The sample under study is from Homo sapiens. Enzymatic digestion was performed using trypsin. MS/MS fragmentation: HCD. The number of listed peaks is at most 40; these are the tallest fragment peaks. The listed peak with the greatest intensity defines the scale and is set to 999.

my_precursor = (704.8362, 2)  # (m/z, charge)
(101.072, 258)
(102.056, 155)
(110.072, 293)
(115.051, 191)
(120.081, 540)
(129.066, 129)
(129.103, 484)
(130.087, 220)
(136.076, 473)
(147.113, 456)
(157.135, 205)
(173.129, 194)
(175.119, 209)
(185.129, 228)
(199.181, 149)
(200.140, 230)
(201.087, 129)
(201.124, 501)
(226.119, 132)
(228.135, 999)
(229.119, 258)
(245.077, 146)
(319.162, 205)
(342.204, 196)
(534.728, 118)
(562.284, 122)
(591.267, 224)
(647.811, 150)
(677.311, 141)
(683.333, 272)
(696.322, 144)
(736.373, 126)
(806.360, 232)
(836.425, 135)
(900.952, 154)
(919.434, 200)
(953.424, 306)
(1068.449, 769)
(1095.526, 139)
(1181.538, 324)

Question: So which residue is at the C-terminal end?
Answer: That is lysine (K).

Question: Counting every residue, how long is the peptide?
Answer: Number of residues: 12.

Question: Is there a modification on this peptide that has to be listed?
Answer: Yes, the peptide carries carbamylation on the N-terminus.

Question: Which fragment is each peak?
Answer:
mz,ion
147.113,y1 +K
319.162,y3 +GD
562.284,y5 +KD
677.311,y6 +D
806.360,y7 +E
953.424,y8 +F
1068.449,y9 +D
534.728,y9 2+
1181.538,y10 +L
591.267,y10 2+
647.811,y11 2+ +L
115.051,b1 +(carb)-A
228.135,b2 +L
129.103,y1-H2O
130.087,y1-NH3
200.140,a2
696.322,prec-NH3 2+
201.124,int LD-CO
229.119,int LD
245.077,int ED
342.204,int LLD
102.056,E immonium
120.081,F immonium

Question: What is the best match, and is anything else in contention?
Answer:
1) (carb)-ALLDFEDKDGDK (99%)

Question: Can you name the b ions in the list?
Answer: b1 and b2.

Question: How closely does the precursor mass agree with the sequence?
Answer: The theoretical value, m/z 704.8332, yields a relative error of +4.3 ppm.